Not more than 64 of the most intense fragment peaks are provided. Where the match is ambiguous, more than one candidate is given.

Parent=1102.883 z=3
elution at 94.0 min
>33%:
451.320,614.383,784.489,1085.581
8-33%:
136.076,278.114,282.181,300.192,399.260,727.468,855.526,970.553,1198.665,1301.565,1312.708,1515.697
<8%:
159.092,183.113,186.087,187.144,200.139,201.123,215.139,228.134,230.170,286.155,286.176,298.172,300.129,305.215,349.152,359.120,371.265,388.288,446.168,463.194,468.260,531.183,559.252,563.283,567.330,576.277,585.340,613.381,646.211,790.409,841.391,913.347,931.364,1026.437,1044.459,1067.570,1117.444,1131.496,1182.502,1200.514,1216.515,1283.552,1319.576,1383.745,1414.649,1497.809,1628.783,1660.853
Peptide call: ISVVWNDDDSSTLTIYNANIDDAGIYK[TMTpro]
Certainty: firm, 99%
Alternatives: none found
PTMs: a TMTpro tag on K27
Molecular formula: C140[13C]7H225N33[15N]2O51
Theoretical neutral mass: 3305.6264 Da
Intensity explained: 87%
Bond coverage: 18 of 26
From protein: Neural cell adhesion molecule 1 (Ncam1, P13596)
Protein positions: 69-95
Species: Rattus norvegicus
Order taken from the database: I1-S2, N6-D9, S11-T12, L13-I15, Y16-N17
Assigned peaks:
136.076  immonium Y
159.092  immonium W
183.113  b2-H2O
186.087  int NA
187.144  int TL-CO
200.139  int NI-CO
201.123  b2
215.139  int TL
228.134  int NI
278.114  int YN
282.181  b3-H2O
286.155  int VW
286.176  int SVV
300.129  int NAN
300.192  b3
305.215  intact tag
349.152  int YNA
359.120  int DDAG
371.265  a4
399.260  b4
451.320  y1
463.194  int YNAN
531.183  int WNDD
567.330  b5-H2O
585.340  b5
614.383  y2
727.468  y3
784.489  y4
855.526  y5
970.553  y6
1044.459  b9
1067.570  y7-H2O
1085.581  y7
1131.496  b10
1198.665  y8
1200.514  b11-H2O
1301.565  b12-H2O
1312.708  y9
1319.576  b12
1383.745  y10
1414.649  b13-H2O
1515.697  b14-H2O
1628.783  b15-H2O
1660.853  y12

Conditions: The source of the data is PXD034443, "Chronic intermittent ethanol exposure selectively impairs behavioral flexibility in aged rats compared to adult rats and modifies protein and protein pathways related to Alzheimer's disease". This one is from Rattus norvegicus. Digestion of the proteins employed trypsin. Measured on Q Exactive HF.